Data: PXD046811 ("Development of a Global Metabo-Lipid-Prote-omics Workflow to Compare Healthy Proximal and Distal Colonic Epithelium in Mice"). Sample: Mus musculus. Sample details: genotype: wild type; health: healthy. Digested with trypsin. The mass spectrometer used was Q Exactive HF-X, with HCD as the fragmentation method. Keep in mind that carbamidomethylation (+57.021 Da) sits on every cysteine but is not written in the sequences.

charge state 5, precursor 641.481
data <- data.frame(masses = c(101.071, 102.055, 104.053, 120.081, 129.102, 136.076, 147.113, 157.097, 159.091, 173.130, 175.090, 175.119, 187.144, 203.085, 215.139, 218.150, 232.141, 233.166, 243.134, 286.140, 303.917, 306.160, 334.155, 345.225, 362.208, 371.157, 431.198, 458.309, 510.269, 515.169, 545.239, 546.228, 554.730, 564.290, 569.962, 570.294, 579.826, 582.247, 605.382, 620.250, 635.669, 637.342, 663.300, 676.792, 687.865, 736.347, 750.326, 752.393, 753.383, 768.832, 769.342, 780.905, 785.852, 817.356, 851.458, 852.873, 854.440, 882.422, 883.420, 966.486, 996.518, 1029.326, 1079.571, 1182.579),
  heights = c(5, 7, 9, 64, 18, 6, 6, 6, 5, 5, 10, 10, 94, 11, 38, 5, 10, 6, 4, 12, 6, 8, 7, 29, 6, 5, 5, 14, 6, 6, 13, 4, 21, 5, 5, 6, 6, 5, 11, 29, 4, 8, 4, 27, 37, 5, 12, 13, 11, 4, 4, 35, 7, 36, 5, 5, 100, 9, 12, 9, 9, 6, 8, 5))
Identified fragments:
- 175.119: y1 +R
- 232.141: y2 +G
- 345.225: y3 +I
- 458.309: y4 +I
- 605.382: y5 +F
- 768.832: y12(2+)
- 817.356: y13(2+) +P
- 545.239: y13(3+)
- 852.873: y14(2+) +A
- 554.730: b8(2+)
- 620.250: b9(2+) +M
- 676.792: b10(2+) +L
- 750.326: b11(2+) +F
- 785.852: b12(2+) +A
- 101.071: Imm-Q
- 102.055: Imm-E
- 104.053: Imm-M
- 120.081: Imm-F
- 136.076: Imm-Y
Possible identities:
1. KYCEHDFQMLFAPCCHQCGEFIIGR (confidence 90%)
Intensity explained: 35%
Cleavages seen: 11 of 24
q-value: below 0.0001
Taxon: Mus musculus